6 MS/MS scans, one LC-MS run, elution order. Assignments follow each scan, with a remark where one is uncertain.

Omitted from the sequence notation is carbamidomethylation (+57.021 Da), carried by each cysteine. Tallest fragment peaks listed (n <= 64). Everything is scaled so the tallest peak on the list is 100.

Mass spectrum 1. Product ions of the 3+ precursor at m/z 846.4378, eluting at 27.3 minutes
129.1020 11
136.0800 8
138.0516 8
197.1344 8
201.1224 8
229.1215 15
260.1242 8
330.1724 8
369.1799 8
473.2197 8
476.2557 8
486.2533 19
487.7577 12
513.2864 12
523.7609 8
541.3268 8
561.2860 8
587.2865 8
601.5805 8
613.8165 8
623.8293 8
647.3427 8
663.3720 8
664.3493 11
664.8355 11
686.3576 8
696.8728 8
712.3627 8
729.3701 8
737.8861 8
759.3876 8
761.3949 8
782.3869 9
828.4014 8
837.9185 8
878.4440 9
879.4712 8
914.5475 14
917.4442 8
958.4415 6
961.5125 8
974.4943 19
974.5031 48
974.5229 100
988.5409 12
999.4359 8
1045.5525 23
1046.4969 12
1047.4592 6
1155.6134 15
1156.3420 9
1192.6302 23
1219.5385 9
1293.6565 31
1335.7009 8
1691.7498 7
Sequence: VETGVM(ox)KPGMVVTFAPSNISTEVK, probability 55%; or VETGVMKPGM(ox)VVTFAPSNISTEVK, probability 35%
These differ only in where the modification sits.
Fragment matches (top candidate): [(476.2557, "y4"), (974.5229, "y9"), (487.7577, "y9^2+"), (1045.5525, "y10"), (1192.6302, "y11"), (1293.6565, "y12"), (647.3427, "y12^2+"), (696.8728, "y13^2+"), (229.1215, "b2"), (330.1724, "b3"), (486.2533, "b5"), (761.3949, "b7"), (1046.4969, "b10"), (523.7609, "b10^2+"), (782.3869, "b15^2+"), (129.1020, "y1-18"), (369.1799, "b4-18"), (613.8165, "b12-18^2+"), (664.3493, "b13-18^2+"), (664.8355, "b13-17^2+"), (737.8861, "b14-18^2+"), (201.1224, "a2")]

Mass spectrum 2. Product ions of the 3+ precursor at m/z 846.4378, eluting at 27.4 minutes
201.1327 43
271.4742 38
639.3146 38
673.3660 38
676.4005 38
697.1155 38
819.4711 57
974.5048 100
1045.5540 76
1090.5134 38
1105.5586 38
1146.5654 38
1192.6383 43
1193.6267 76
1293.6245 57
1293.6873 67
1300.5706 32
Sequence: VETGVMKPGM(ox)VVTFAPSNISTEVK, probability 60%; or VETGVM(ox)KPGMVVTFAPSNISTEVK, probability 30%
These differ only in where the modification sits.
Fragment matches (top candidate): [(676.4005, "y6"), (974.5048, "y9"), (1045.5540, "y10"), (1192.6383, "y11"), (1293.6873, "y12"), (673.3660, "b13^2+"), (1146.5654, "b22^2+"), (201.1327, "a2")]

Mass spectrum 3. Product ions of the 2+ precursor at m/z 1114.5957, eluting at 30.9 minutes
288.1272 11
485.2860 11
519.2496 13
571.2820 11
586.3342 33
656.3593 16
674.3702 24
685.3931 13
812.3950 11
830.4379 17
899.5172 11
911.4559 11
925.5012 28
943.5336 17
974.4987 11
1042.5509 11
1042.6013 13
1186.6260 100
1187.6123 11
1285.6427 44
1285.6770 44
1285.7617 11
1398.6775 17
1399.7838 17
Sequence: LTGETSIQIVGDDLTVTNPVR, probability 90%
Fragment matches: [(485.2860, "y4"), (586.3342, "y5"), (685.3931, "y6"), (899.5172, "y8"), (1186.6260, "y11"), (1285.6770, "y12"), (830.4379, "b8"), (943.5336, "b9"), (1042.6013, "b10"), (571.2820, "b6-18"), (812.3950, "b8-18"), (925.5012, "b9-18"), (1187.6123, "y11 isotope")]

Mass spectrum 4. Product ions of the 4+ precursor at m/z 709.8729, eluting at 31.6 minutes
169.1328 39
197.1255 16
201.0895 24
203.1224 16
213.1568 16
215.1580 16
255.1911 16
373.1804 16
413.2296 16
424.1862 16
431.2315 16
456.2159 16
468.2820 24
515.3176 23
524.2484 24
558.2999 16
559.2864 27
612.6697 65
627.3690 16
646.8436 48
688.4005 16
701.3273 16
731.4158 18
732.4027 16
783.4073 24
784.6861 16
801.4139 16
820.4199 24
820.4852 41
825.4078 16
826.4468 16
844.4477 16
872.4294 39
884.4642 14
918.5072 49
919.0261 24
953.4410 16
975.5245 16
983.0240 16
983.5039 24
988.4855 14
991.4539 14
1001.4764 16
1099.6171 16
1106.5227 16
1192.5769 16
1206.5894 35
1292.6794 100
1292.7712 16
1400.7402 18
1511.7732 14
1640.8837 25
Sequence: SSVGEVIEAEPVSFIPEIKPVDETHK, probability 90%
Fragment matches: [(825.4078, "y7"), (1292.6794, "y11"), (646.8436, "y11^2+"), (820.4199, "y14^2+"), (918.5072, "y16^2+"), (612.6697, "y16^3+"), (983.0240, "y17^2+"), (559.2864, "b6"), (801.4139, "b8"), (872.4294, "b9"), (1001.4764, "b10"), (783.4073, "b8-18"), (844.4477, "a9"), (431.2315, "int(PVSF)"), (468.2820, "int(PEIK)")]

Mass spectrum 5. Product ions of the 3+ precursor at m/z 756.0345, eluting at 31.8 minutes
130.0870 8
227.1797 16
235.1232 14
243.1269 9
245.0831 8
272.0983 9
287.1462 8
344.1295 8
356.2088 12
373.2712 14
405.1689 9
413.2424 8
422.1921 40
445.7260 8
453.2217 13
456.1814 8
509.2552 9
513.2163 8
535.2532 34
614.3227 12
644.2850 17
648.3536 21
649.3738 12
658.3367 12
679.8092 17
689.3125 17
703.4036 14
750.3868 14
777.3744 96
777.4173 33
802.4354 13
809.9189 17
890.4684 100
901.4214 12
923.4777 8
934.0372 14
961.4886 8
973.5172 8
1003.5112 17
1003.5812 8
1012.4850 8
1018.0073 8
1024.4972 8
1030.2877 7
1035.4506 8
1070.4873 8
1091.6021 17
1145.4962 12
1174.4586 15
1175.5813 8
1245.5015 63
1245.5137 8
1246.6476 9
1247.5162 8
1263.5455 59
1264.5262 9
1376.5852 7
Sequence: RAM(ox)EGAGTDEQTLIEILCSR, probability 85%; or something unlisted, probability 15%
Fragment matches: [(422.1921, "y3"), (535.2532, "y4"), (648.3536, "y5"), (777.3744, "y6"), (890.4684, "y7"), (445.7260, "y7^2+"), (1003.5812, "y8"), (689.3125, "b7"), (1263.5455, "b12"), (1376.5852, "b13"), (405.1689, "y3-17"), (1145.4962, "b11-17"), (1245.5137, "b12-18"), (679.8092, "b13-18^2+"), (227.1797, "int(LI)")]

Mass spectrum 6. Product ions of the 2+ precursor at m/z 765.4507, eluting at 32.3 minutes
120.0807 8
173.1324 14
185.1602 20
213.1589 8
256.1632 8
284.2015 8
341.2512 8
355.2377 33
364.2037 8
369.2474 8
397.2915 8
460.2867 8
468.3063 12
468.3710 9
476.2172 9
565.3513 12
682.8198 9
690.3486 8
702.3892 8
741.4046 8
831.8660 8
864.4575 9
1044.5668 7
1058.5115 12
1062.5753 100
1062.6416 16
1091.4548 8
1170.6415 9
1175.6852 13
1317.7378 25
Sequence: IVAALPTIQYALEK, probability 99%
Fragment matches: [(460.2867, "y4"), (864.4575, "y7"), (1062.5753, "y9"), (1175.6852, "y10"), (1317.7378, "y12"), (213.1589, "b2"), (284.2015, "b3"), (355.2377, "b4"), (468.3063, "b5"), (565.3513, "b6"), (1044.5668, "y9-18"), (185.1602, "a2"), (256.1632, "int(AAL)")]

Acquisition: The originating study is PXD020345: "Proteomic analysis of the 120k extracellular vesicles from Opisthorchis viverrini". This sample is of Opisthorchis viverrini origin. Sample conditions: material: 120k extracellular vesicles from adult worm excretory/secretory products; medium: RPMI 1640 with 1% glucose; extract: intravesicular cargo proteins (sonication release); fraction: gel slice 3. Proteolysis: trypsin. Acquisition instrument: TripleTOF 6600.